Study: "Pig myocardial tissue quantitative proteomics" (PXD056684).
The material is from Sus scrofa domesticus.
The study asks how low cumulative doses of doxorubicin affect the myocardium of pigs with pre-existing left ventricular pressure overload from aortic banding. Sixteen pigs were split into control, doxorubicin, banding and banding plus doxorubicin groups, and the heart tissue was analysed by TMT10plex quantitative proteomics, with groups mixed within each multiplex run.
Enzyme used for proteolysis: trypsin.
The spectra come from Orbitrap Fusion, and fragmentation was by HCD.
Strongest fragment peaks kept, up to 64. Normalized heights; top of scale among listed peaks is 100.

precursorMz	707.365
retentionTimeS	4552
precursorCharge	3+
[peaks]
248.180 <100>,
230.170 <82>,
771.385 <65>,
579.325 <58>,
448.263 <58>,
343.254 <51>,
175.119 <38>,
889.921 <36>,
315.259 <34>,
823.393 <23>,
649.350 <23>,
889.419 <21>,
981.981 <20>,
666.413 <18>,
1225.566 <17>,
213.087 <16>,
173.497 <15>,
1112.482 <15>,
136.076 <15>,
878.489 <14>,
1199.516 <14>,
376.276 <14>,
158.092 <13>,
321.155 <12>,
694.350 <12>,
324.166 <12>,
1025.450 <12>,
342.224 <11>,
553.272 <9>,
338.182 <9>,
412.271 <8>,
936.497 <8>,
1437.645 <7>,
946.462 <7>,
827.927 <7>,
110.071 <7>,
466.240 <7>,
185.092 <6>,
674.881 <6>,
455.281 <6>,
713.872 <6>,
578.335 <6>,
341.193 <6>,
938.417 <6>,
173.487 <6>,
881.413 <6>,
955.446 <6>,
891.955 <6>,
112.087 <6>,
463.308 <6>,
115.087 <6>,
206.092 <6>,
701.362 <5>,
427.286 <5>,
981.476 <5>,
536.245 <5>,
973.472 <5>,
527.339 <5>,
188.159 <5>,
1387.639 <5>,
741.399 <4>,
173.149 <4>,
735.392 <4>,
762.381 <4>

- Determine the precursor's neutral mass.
  2119.073 Da, calculated as (m/z − 1.00728) × 3.

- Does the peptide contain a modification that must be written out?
  Yes. Modification(s): a TMT 6/10/11-plex tag on the N-terminus.

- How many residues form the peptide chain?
  It has 16 residues.

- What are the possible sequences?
  #1 [+229.1629]-IPSRPDISSDEDIQYR | 0.99

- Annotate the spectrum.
  112.087 (Imm-R-NH3), 136.076 (Imm-Y), 158.092 (y1-NH3), 175.119 (y1), 185.092 (internal-PS), 213.087 (internal-PD), 230.170 (intact tag), 315.259 (a1), 321.155 (y2-NH3), 338.182 (y2), 341.193 (internal-PSR), 342.224 (b4++), 343.254 (b1), 448.263 (b6++), 466.240 (y3), 527.339 (b3), 553.272 (internal-PSRPD), 579.325 (y4), 649.350 (b10++), 666.413 (b4-NH3), 694.350 (y5), 701.362 (prec-H2O+++), 713.872 (b11++), 762.381 (b12-H2O++), 771.385 (b12++), 823.393 (y6), 827.927 (b13++), 878.489 (b6-NH3), 889.419 (y15++), 889.921 (y15++ isotope), 891.955 (b14++), 938.417 (y7), 1025.450 (y8), 1112.482 (y9), 1225.566 (y10), 1437.645 (y12)

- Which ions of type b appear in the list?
  b1, b3, b4, b6, b10, b11, b12, b13 and b14.

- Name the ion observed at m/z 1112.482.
  m/z 1112.482: y9, the last 9 residues (SSDEDIQYR), charge 1+.